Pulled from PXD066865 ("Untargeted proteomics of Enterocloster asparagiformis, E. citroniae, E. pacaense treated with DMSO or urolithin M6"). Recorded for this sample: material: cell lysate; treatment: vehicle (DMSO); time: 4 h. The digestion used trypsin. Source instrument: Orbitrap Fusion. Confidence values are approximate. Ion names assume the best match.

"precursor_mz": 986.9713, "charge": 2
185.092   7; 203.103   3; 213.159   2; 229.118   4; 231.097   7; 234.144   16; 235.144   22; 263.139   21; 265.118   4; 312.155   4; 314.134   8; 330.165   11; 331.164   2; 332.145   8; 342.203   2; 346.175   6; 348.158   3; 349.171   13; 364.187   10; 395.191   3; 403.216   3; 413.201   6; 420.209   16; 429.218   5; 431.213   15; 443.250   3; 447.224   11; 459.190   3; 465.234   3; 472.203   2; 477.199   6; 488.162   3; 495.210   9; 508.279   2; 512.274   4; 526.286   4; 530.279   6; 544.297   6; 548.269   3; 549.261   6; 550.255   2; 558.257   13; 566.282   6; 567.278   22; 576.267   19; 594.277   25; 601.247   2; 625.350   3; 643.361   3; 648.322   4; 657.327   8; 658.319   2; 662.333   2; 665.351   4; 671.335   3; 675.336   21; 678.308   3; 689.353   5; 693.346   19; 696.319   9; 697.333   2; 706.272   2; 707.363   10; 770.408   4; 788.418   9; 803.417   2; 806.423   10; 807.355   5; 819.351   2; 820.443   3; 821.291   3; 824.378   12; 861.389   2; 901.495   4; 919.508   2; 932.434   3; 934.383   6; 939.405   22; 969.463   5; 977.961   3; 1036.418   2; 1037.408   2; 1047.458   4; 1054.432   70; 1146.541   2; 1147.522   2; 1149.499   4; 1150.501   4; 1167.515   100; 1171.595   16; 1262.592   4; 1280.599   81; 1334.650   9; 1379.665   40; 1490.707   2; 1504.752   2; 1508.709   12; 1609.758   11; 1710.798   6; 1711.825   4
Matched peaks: {"185.092": "TT-H2O internal", "203.103": "TT internal", "213.159": "VI internal", "229.118": "EV internal", "231.097": "TE internal", "234.144": "y2", "235.144": "a2", "263.139": "b2", "265.118": "YT internal", "312.155": "TEV-H2O internal", "330.165": "TEV internal", "331.164": "y3-H2O", "332.145": "y3-NH3", "342.203": "EVI internal", "346.175": "b3-H2O", "349.171": "y3", "364.187": "b3", "420.209": "y4", "431.213": "TTEV internal", "443.250": "TEVI internal", "447.224": "b4-H2O", "465.234": "b4", "472.203": "LDDQ internal", "488.162": "DDQE internal", "495.210": "YTTE internal", "549.261": "y5-H2O", "550.255": "y5-NH3", "566.282": "a5", "567.278": "y5", "576.267": "b5-H2O", "594.277": "b5", "665.351": "a6", "675.336": "b6-H2O", "678.308": "y6-H2O", "693.346": "b6", "696.319": "y6", "788.418": "b7-H2O", "806.423": "b7", "807.355": "y7-NH3", "824.378": "y7", "901.495": "b8-H2O", "919.508": "b8", "939.405": "y8", "977.961": "precursor-H2O^2", "1036.418": "y9-H2O", "1037.408": "y9-NH3", "1054.432": "y9", "1149.499": "y10-H2O", "1150.501": "y10-H2O iso1", "1167.515": "y10", "1262.592": "y11-H2O", "1280.599": "y11", "1379.665": "y12", "1490.707": "y13-H2O", "1508.709": "y13", "1609.758": "y14", "1710.798": "y15"}
Best match: VYTTEVILDDQEFADSK
Confidence: 99%
Could also be: none
Calculated monoisotopic mass: 1971.9313 Da | Mass error: -1.7 ppm | Backbone bonds with an ion: 14 of 16 | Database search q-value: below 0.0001 | Measured neutral mass: 1971.928 Da | Order not shown by the fragments: V1-Y2, S16-K17